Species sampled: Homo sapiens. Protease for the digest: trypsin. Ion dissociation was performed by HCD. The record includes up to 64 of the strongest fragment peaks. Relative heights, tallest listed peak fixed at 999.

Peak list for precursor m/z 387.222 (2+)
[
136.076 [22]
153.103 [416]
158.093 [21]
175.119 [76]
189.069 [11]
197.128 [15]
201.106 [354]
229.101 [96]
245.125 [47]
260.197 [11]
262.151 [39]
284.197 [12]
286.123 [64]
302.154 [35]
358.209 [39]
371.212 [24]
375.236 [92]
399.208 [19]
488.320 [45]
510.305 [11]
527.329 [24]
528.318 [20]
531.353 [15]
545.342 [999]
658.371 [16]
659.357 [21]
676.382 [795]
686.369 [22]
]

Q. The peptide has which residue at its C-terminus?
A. R, arginine.

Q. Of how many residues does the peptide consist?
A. 7 residues long.

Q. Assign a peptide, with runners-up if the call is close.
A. PMGLLSR
Conf.: firm

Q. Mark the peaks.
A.
175.12  y1
262.15  y2
375.24  y3
488.32  y4
545.34  y5
676.38  y6
229.10  b2
286.12  b3
399.21  b4
158.09  y1-NH3
245.13  y2-NH3
358.21  y3-NH3
527.33  y5-H2O
528.32  y5-NH3
658.37  y6-H2O
659.36  y6-NH3
201.11  a2
371.21  a4
189.07  internal-MG
284.20  internal-GLL
302.15  internal-MGL

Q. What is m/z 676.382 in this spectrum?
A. The signal at m/z 676.382 corresponds to y6, namely the last 6 residues (MGLLSR), charge 1+.

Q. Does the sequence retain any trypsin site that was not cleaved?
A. None present.